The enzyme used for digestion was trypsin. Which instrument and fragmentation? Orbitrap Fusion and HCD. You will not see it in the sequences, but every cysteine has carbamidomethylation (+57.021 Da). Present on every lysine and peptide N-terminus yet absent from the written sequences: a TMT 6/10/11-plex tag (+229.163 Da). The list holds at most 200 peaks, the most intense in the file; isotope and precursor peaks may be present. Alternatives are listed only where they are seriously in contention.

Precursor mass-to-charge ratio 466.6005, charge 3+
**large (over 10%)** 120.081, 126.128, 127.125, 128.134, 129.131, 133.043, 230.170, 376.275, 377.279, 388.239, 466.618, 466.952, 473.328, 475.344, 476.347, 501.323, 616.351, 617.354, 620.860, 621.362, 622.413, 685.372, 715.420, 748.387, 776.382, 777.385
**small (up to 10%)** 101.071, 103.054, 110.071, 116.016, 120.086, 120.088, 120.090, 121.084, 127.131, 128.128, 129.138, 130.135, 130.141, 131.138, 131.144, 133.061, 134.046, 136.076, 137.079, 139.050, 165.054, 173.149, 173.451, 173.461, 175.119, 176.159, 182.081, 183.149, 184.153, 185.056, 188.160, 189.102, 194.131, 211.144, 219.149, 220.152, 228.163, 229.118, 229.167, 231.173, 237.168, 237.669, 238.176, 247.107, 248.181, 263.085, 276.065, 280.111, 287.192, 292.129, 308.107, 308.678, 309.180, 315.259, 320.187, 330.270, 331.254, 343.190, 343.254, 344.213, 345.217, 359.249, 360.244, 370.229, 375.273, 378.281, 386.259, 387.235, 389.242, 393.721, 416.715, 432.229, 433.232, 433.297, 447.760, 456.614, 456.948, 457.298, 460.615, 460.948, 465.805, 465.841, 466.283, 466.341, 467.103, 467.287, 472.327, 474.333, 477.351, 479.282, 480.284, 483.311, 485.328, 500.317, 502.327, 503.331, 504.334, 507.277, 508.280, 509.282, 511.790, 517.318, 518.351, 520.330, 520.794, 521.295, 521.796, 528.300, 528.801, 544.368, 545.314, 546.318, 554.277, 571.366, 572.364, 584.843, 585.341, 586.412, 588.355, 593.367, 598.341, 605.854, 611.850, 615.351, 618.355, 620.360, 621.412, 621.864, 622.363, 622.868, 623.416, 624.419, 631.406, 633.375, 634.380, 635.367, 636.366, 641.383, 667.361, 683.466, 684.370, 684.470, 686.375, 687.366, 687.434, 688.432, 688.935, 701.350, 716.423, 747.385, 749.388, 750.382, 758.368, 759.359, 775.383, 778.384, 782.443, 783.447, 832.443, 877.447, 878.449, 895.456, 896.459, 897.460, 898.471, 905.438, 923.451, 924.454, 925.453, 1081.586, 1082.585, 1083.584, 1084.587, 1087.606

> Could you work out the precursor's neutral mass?
Taking the proton mass 1.00728 off the m/z and then multiplying by 3 gives 1396.780 Da.

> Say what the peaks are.
120.081: imm(F), 126.128: reporter, 127.125: reporter, 127.131: reporter, 128.128: reporter, 128.134: reporter, 129.131: reporter, 129.138: reporter, 130.135: reporter, 130.141: reporter, 131.138: reporter, 131.144: reporter, 133.043: imm(C(cam)), 134.046: imm(C(cam))+i, 229.118: internal LD, 230.170: whole tag, 231.173: whole tag+i, 238.176: y2(2+), 276.065: internal DC, 280.111: internal CF-CO, 287.192: b1, 308.107: internal CF, 359.249: y1-NH3, 360.244: a2, 370.229: b2-H2O, 376.275: y1, 377.279: y1+i, 378.281: y1+2i, 388.239: b2, 389.242: b2+i, 473.328: a3, 474.333: a3+i, 475.344: y2, 476.347: y2+i, 477.351: y2+2i, 483.311: b3-H2O, 501.323: b3, 502.327: b3+i, 503.331: b3+2i, 588.355: a4, 598.341: b4-H2O, 616.351: b4, 617.354: b4+i, 618.355: b4+2i, 622.413: y3, 623.416: y3+i, 624.419: y3+2i, 748.387: a5, 749.388: a5+i, 758.368: b5-H2O, 776.382: b5, 777.385: b5+i, 778.384: b5+2i, 782.443: y4, 783.447: y4+i, 895.456: a6, 896.459: a6+i, 897.460: a6+2i, 898.471: a6+3i, 905.438: b6-H2O, 923.451: b6, 924.454: b6+i, 925.453: b6+2i

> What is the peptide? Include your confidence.
GTLDCFVK
Confidence in the match: very strong

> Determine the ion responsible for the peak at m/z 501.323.
The peak at m/z 501.323 belongs to b3, i.e. the first 3 residues (GTL), charge 1+.